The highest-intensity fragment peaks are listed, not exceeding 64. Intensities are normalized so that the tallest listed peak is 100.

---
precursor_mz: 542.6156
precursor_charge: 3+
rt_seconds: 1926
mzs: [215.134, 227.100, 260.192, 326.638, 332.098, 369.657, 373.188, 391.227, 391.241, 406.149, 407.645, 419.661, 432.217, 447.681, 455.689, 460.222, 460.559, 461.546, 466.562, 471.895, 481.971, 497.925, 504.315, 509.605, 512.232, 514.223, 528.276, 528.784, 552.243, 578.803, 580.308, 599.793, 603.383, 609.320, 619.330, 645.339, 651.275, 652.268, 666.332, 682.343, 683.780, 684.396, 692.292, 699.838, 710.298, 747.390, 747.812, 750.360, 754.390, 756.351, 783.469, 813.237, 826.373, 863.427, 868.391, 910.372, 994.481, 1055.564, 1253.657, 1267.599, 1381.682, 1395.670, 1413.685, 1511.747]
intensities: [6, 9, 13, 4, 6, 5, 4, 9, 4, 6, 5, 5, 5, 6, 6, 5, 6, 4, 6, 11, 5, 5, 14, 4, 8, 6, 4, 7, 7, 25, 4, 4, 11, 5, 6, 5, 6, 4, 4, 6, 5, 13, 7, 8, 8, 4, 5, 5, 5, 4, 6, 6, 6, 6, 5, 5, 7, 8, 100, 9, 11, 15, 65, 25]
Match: LVC(+57.02)PTSNNHVLMLK
Probability: 0.99
Modifications: carbamidomethylation on C3; Precursor error: -11.0 ppm; Share of listed intensity explained: 49%; Bond coverage: 8 of 13; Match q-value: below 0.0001; Observed mass: 1624.825 Da
Annotation: 260.192 = y2 | 391.227 = y3 | 504.315 = y4 | 603.383 = y5 | 1055.564 = y9 | 528.276 = y9++ | 578.803 = y10++ | 1253.657 = y11 | 1413.685 = y12 | 373.188 = b3 | 512.232 = b9++ | 1395.670 = y12-H2O | 868.391 = b8-H2O | 514.223 = internal PTSNN | 651.275 = internal PTSNNH

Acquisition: Protease used: trypsin.